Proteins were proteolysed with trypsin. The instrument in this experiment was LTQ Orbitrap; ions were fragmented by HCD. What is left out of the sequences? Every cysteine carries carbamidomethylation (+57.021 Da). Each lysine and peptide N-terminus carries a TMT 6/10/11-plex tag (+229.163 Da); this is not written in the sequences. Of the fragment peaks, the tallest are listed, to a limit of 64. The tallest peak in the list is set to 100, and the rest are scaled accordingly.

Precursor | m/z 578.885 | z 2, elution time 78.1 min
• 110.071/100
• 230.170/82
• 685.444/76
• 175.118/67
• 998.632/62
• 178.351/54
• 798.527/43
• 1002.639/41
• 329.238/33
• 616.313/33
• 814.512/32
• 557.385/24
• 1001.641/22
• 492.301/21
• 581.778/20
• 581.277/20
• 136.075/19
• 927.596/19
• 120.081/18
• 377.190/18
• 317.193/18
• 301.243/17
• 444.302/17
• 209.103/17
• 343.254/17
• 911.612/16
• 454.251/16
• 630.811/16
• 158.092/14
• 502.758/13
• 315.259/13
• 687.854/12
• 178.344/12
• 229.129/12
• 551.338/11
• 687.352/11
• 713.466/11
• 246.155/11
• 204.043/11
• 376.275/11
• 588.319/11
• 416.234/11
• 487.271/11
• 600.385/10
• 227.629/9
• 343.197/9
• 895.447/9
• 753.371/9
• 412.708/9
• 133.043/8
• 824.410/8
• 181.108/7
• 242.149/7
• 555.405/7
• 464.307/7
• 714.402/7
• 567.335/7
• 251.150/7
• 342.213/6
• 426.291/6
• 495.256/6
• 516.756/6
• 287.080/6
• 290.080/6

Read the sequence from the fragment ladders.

The precursor m/z of 578.885 at charge 2+ translates to a neutral mass of 1155.755 Da.

y ladder, starting at 19.018 for water plus a proton, read from the C-terminus:
y1 175.118: +156.100 = R
y2 246.155: +71.037 = A
y(n) 600.385: +354.230 = a stretch of undetermined residues
y(n) 713.466: +113.081 = L/I
y(n) 814.512: +101.046 = T
Beyond the last y ion, up to the whole peptide (MH+): 342.25 = L/I with the terminal +229.16

b ladder from the N-terminus, baseline proton = 1.007:
b1 343.254: +342.247 = L/I with the terminal +229.16
b2 444.302: +101.048 = T
b3 557.385: +113.083 = L/I
b4 685.444: +128.059 = Q
b5 798.527: +113.083 = L/I
b6 911.612: +113.085 = L/I
The gap from the last b ion to the whole peptide (MH+, less water) is 227.14, which corresponds to a gap that fits A + R, or L/I + N, or Q + V (order open)

The peptide LTLQILAR is the match, with a theoretical mass of 1155.754 Da. These steps cannot tell L from I.

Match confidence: 99%
What each peak is: 230.170 is cleaved tag; 685.444 is b4; 175.118 is y1; 798.527 is b5; 814.512 is y7; 557.385 is b3; 444.302 is b2; 343.254 is b1; 911.612 is b6; 158.092 is y1-NH3; 315.259 is a1; 229.129 is y2-NH3; 713.466 is y6; 246.155 is y2; 600.385 is y5; 343.197 is int TLQ; 342.213 is y3-NH3; 426.291 is b2-H2O